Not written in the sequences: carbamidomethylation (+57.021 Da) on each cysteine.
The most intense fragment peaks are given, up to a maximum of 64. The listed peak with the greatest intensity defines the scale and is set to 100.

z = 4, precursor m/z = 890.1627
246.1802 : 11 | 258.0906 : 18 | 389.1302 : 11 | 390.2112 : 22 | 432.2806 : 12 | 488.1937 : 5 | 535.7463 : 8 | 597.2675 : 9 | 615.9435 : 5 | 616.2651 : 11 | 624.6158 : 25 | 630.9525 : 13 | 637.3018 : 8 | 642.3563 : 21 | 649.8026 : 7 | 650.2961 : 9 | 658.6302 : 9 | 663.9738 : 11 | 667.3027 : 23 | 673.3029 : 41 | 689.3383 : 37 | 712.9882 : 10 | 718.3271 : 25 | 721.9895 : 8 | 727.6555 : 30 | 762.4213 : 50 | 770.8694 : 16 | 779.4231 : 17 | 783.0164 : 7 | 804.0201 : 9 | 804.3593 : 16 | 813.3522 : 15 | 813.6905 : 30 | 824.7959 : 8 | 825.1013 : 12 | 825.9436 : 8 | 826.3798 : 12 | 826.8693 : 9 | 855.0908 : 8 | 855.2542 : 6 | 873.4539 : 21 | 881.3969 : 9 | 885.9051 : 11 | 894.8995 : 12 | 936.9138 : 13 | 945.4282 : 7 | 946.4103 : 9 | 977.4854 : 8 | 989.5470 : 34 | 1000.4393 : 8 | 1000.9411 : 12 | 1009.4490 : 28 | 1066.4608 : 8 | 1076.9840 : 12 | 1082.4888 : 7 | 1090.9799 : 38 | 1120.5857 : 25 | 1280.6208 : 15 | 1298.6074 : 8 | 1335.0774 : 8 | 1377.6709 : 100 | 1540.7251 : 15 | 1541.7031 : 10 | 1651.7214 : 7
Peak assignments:
- y2, 246.1802
- y4, 432.2806
- y7, 762.4213
- y9, 989.5470
- y10, 1120.5857
- y11, 1280.6208
- y12, 1377.6709
- y12++, 689.3383
- y13, 1540.7251
- y13++, 770.8694
- b6, 642.3563
- b7, 779.4231
- b7++, 390.2112
- b9++, 535.7463
- b11, 1298.6074
- b11++, 649.8026
- b12++, 718.3271
- b14, 1651.7214
- b14++, 826.3798
- b15++, 894.8995
- b16++, 945.4282
- b17++, 1009.4490
- b17+++, 673.3029
- b18++, 1090.9799
- b18+++, 727.6555
- b20+++, 813.3522
- y8-NH3, 873.4539
- y26-H2O++, 1541.7031
- b16-NH3++, 936.9138
- b17-H2O++, 1000.4393
- b17-NH3++, 1000.9411
- precursor-NH3++++, 885.9051
- internal PC, 258.0906
- internal PCM, 389.1302
- b20+++ isotope, 813.6905
Potential peptides:
1. TRAEALHMCVEHSEHTQYPCMVQGCLSVVK: 99%
Mods: only the fixed ones
Calculated monoisotopic mass: 3556.6142 Da
Explained intensity: 72%
Source protein: Zinc finger protein Rlf (RLF, Q13129)
Protein's organism: Homo sapiens
Order not fixed by the main ion series: T1-L6, M8-C9, V10-E11, S13-E14, V22-Q23, G24-L26, S27-V28, V29-K30

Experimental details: Species sampled: Homo sapiens. Conditions of this sample: strain: U2OS; treatment: hydroxyurea; time: 24 h; extract: His10-SUMO-2 conjugate purification (denaturing). The peptides come from proteins digested with trypsin. MS/MS fragmentation: HCD.